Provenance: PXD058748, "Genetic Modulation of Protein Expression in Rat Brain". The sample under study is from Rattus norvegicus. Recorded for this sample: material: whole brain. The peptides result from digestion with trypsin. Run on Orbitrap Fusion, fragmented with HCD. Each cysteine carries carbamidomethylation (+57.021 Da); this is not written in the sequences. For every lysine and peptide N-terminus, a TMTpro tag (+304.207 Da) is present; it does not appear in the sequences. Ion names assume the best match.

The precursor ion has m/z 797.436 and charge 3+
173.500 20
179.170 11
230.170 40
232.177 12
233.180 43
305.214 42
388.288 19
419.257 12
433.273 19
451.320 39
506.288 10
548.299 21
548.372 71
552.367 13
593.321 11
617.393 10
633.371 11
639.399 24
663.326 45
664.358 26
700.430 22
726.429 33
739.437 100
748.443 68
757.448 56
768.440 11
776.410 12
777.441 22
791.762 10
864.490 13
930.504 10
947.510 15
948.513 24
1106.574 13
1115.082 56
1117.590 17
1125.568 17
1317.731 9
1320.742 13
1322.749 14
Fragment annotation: y1 451.320, y2 552.367, y3 639.399, y4 768.440, y8 1125.568, y11++ 864.490, b1 433.273, b2 548.299, b3 663.326, b4 776.410, b6++ 633.371, b7 1322.749, parent-NH3+++ 791.762, cleaved tag 305.214
Candidates, best first:
  QDDLGKGGNEESTK, 99%
Mods: only the fixed ones | Formula: C82[13C]21H171N21[15N]6O36 | Intensity explained: 28% | Source protein: Superoxide dismutase [Cu-Zn] (Sod1, P07632)